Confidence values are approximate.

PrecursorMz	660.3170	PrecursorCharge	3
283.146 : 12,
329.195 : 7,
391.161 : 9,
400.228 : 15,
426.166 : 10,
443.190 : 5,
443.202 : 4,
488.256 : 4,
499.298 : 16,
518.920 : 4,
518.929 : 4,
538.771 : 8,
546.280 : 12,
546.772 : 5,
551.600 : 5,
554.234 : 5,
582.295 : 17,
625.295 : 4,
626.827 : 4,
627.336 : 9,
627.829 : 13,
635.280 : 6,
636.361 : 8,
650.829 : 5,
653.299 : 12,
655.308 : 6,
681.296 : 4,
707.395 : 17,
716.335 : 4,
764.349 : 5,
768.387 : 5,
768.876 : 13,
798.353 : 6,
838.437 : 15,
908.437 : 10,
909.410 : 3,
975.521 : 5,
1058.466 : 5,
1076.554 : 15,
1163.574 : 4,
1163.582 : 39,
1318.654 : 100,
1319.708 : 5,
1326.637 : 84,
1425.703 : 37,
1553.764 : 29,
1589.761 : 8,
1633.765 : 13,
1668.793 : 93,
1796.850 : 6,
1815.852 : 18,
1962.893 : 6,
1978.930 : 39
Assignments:
329.195 → y3
400.228 → y4
499.298 → y5
636.361 → y6
707.395 → y7
838.437 → y8
488.256 → y9++
1076.554 → y10
538.771 → y10++
1163.574 → y11
582.295 → y11++
1326.637 → y12
1425.703 → y13
1553.764 → y14
1668.793 → y15
1815.852 → y16
908.437 → y16++
426.166 → b3
554.234 → b4
653.299 → b5
655.308 → y12-NH3++
768.387 → y14-H2O++
768.876 → y14-NH3++
635.280 → b5-H2O
798.353 → b6-H2O
283.146 → a2
625.295 → a5
1978.930 → p
391.161 → int(FDQ)
Best hit: YFDQVYSTHMAHVAPGR
Match confidence: high
Molecular formula: C89H127N25O25S; Intensity explained: 66%; Precursor neutral mass: 1977.929 Da; Residues whose order the peaks leave open: P15-R17

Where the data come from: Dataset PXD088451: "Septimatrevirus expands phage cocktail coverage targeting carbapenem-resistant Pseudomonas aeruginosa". Septimatrevirus and Pbunavirus phages were isolated and characterized for host range against carbapenem-resistant Pseudomonas aeruginosa, cytotoxicity and cocktail stability. Proteomics was used to characterize a purified phage preparation (virion proteins); a single run is deposited. The protease used was trypsin. Spectra from timsTOF HT.